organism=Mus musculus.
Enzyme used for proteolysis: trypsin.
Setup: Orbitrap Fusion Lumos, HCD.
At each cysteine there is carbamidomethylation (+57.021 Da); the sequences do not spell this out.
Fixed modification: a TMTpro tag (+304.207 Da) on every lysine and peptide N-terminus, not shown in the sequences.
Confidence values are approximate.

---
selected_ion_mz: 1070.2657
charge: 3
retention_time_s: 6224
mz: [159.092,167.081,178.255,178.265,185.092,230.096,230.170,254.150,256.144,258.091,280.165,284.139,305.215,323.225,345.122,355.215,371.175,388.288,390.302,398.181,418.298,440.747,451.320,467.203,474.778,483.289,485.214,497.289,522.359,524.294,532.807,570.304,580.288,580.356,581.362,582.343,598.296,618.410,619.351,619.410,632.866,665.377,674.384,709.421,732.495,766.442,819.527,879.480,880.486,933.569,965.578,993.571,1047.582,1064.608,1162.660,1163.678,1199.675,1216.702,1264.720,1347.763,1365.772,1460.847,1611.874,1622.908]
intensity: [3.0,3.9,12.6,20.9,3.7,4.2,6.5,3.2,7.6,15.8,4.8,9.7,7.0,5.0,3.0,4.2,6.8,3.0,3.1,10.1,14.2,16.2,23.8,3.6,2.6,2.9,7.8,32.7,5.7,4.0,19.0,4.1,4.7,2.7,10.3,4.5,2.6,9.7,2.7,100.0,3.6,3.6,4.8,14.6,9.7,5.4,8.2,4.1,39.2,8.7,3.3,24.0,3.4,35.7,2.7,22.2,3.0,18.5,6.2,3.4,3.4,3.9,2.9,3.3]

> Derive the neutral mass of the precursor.
3207.775 Da, obtained as 3 × (m/z − 1.00728).

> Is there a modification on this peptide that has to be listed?
No, none to report.

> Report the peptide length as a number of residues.
24 amino acid residues.

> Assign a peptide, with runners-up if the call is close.
- LYQGNLAVTTLGSPCLPWNSLPAK - 0.99

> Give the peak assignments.
m/z 159.092: immonium W
m/z 167.081: SP-H2O internal
m/z 185.092: SP internal
m/z 230.096: PC-CO internal
m/z 256.144: PW-CO internal
m/z 258.091: PC internal
m/z 284.139: PW internal
m/z 305.215: whole tag
m/z 345.122: SPC internal
m/z 371.175: PCL internal
m/z 390.302: a1
m/z 398.181: PWN internal
m/z 418.298: b1
m/z 451.320: y1
m/z 485.214: PWNS internal
m/z 522.359: y2
m/z 581.362: b2
m/z 598.296: PWNSL internal
m/z 619.410: y3
m/z 709.421: b3
m/z 732.495: y4
m/z 766.442: b4
m/z 819.527: y5
m/z 880.486: b5
m/z 933.569: y6
m/z 965.578: a6
m/z 993.571: b6
m/z 1047.582: b7-NH3
m/z 1064.608: b7
m/z 1163.678: b8
m/z 1199.675: y8-NH3
m/z 1216.702: y8
m/z 1264.720: b9
m/z 1347.763: b10-H2O
m/z 1365.772: b10
m/z 1460.847: b11-H2O
m/z 1622.908: b13

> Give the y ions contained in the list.
y1, y2, y3, y4, y5, y6 and y8.

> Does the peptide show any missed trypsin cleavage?
There are none.